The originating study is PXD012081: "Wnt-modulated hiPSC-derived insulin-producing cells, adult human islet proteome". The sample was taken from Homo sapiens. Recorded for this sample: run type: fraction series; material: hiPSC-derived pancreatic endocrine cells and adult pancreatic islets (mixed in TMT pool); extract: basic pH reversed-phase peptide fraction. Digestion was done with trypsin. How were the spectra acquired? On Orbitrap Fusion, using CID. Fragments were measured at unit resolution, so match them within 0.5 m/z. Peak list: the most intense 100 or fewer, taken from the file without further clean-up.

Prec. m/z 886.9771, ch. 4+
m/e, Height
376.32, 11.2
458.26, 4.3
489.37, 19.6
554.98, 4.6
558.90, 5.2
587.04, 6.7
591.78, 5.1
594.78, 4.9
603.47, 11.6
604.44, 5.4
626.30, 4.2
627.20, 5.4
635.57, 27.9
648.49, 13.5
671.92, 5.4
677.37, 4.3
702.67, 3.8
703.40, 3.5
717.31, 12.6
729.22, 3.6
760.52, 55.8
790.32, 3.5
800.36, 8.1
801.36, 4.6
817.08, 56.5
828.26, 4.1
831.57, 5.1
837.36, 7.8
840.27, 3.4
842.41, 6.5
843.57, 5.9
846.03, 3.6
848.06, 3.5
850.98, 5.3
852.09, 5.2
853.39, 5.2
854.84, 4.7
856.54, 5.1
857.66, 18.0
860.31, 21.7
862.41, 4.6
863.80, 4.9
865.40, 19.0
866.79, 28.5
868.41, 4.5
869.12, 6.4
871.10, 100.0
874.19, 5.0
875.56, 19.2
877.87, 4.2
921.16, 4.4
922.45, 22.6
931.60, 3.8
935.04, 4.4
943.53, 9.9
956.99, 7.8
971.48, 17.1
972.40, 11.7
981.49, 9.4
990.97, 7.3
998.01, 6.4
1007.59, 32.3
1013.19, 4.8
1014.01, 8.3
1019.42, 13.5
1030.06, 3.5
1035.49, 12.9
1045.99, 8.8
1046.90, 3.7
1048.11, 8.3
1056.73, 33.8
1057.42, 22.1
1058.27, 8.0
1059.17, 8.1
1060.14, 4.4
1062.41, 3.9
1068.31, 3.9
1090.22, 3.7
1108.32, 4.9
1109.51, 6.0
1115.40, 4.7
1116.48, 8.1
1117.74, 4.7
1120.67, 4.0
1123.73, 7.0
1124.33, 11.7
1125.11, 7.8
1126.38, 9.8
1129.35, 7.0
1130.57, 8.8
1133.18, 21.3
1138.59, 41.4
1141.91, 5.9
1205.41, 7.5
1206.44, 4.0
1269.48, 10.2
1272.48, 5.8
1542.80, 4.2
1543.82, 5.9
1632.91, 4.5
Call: (+229.16)-IDC(+57.02)VSK(+229.16)NEDIPNVAVYPHNGM(+15.99)IDLK(+229.16)
Reliability: high
Other candidates: nothing close
Chemical formula: C147[13C]12H257N36[15N]3O47S2; Calculated monoisotopic mass: 3543.8674 Da; Precursor mass error: +3.3 ppm; Explained intensity: 39%; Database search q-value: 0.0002; From protein: Sodium/potassium-transporting ATPase subunit beta-3 (ATP1B3, P54709); Residues: 189-213; Stretches of unproven order: I1-D2, C3-D9, V13-A14, P17-H18, G20-I22
Annotation:
376.32 y1
458.26 b2
489.37 y2
635.57 y9(2+)
717.31 b4 or y4
760.52 b9(2+)
817.08 b10(2+)
865.40 b11(2+)
875.56 b19(3+)
922.45 b12(2+)
943.53 b21(3+) or y21(3+)
956.99 y15(2+)
981.49 b22(3+)
1007.59 b14(2+)
1035.49 y7
1048.11 b15-H2O(2+)
1056.73 b15(2+)
1138.59 b16(2+)
1269.48 y9
1632.91 b10